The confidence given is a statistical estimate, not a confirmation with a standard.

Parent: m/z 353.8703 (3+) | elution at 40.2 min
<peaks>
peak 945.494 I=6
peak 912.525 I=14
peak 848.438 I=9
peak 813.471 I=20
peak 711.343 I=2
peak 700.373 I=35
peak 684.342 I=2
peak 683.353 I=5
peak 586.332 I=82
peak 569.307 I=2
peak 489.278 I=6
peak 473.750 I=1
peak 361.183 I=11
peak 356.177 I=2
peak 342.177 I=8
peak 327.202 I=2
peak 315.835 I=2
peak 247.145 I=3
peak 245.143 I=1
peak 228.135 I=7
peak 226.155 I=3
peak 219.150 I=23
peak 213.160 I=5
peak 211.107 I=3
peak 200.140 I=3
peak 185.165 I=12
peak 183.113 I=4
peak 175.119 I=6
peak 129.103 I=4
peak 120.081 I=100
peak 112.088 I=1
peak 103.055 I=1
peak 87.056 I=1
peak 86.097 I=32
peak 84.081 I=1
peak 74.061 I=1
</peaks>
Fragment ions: 84.08 (immonium K-NH3), 86.10 (immonium L/I), 87.06 (immonium N), 112.09 (immonium R-NH3), 120.08 (immonium F), 175.12 (y(1)), 185.17 (int. VI-CO), 200.14 (int. IN-CO), 213.16 (int. VI), 219.15 (a(2)), 226.16 (int. PK), 228.14 (int. IN), 245.14 (y(4)++), 247.15 (b(2)), 327.20 (int. VIN), 342.18 (y(6)-NH3++), 361.18 (y(3)), 489.28 (y(4)), 569.31 (y(5)-NH3), 586.33 (y(5)), 683.35 (y(6)-NH3), 700.37 (y(6)), 912.53 (y(8))
Top candidate: FVINPKGER
Estimated probability: 0.99
Alternatives: none
Modifications: none | Elemental formula: C48H78N14O13 | Theoretical neutral mass: 1058.5873 Da | Matched intensity: 86% | Bond coverage: 7 of 8 | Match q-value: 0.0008 | Source protein: Adenylate cyclase type 2 (ADCY2, Q08462) | Organism: Homo sapiens | Order taken from the database: G7-E8

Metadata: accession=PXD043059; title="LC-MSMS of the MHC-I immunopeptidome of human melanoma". Sample organism: Homo sapiens. Conditions of this sample: extract: MHC class I immunoprecipitated peptides. No protease digestion was performed before the peptides were measured. The data come from orbitrap.